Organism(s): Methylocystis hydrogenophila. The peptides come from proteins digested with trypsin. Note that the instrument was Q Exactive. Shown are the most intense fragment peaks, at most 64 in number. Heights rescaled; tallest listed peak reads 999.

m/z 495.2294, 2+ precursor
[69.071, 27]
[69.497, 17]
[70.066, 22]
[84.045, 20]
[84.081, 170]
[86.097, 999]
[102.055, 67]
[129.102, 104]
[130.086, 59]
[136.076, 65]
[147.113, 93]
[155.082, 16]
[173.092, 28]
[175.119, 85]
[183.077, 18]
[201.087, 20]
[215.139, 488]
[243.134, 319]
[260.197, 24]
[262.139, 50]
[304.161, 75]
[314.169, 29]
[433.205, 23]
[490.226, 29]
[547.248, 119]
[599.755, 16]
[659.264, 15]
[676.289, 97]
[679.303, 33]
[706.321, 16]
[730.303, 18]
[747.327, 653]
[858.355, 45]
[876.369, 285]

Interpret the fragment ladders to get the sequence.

The uncharged mass of the precursor at m/z 495.2294 (2+) is 988.444 Da.

y series (read from the C-terminus; start 19.018, water plus a proton):
y1 175.119: +156.101 = R
y2 304.161: +129.042 = E
y3 433.205: +129.044 = E
y4 547.248: +114.043 = N
y5 676.289: +129.041 = E
y6 747.327: +71.038 = A
y7 876.369: +129.042 = E
Difference between MH+ and the last y ion: 113.08 = L/I

We read the b series from the N-terminus, starting from a proton (1.007):
b2 243.134: +242.127 = a gap consistent with E + L/I, or K + N
b3 314.169: +71.035 = A

IEAENEER, calculated mass 988.446 Da, is the peptide that was matched. Note that the steps do not separate L from I.

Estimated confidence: very strong, 99%
Fragment matches: 84.045 -> imm. E-H2O | 86.097 -> imm. L/I | 102.055 -> imm. E | 173.092 -> internal-EA-CO | 175.119 -> y1 | 183.077 -> internal-EA-H2O | 201.087 -> internal-EA | 215.139 -> a2 | 243.134 -> b2 | 304.161 -> y2 | 314.169 -> b3 | 433.205 -> y3 | 547.248 -> y4 | 659.264 -> y5-NH3 | 676.289 -> y5 | 730.303 -> y6-NH3 | 747.327 -> y6 | 858.355 -> y7-H2O | 876.369 -> y7